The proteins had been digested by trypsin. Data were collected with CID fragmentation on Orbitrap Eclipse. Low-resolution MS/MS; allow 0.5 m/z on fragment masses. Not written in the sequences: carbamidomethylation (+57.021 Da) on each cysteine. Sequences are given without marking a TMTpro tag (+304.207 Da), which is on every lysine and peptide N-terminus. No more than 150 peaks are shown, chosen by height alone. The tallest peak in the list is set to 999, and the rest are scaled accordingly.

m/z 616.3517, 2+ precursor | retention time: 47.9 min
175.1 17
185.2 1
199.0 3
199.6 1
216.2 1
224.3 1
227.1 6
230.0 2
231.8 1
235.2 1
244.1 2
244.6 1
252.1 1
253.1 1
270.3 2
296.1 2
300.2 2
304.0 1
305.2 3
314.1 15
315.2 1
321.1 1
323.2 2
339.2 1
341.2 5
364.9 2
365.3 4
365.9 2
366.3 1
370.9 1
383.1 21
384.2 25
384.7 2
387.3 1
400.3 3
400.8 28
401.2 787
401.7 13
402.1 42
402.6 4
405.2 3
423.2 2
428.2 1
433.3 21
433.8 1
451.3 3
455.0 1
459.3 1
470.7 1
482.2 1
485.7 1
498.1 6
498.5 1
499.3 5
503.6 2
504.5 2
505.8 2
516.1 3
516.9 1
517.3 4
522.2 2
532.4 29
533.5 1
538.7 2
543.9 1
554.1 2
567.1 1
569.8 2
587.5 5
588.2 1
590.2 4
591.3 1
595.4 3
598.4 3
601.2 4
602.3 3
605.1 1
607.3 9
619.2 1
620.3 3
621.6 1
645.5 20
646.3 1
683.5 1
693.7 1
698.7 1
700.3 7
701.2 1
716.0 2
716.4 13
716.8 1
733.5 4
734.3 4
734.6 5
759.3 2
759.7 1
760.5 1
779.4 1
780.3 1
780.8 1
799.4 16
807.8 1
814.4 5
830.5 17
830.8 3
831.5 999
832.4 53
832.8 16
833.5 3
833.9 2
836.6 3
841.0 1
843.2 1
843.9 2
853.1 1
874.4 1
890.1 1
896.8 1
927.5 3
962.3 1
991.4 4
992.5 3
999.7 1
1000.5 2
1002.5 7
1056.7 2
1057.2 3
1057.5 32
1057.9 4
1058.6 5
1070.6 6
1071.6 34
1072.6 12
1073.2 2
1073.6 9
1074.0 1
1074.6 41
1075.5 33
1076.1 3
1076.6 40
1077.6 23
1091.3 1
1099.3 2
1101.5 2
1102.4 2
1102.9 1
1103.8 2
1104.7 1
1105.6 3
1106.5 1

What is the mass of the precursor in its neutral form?
Multiplying (m/z − 1.00728) by 2 gives a neutral mass of 1230.689 Da.

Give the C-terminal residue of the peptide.
R = arginine.

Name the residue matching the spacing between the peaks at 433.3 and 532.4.
With a residue mass of 99.1, valine (V) matches the gap of 99.1.

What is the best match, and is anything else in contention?
QVLADPER [secure, 99%]

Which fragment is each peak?
| m/z | ion |
|---|---|
| 383.1 | y3-H2O |
| 384.2 | y3-NH3 |
| 401.2 | y3 |
| 433.3 | b1 |
| 532.4 | b2 |
| 533.5 | b2 iso1 |
| 831.5 | b5 |
| 832.4 | b5 iso1 |
| 1057.5 | b7 |

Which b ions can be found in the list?
b1, b2, b5 and b7.

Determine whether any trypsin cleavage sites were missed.
Zero missed sites.

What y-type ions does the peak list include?
y3.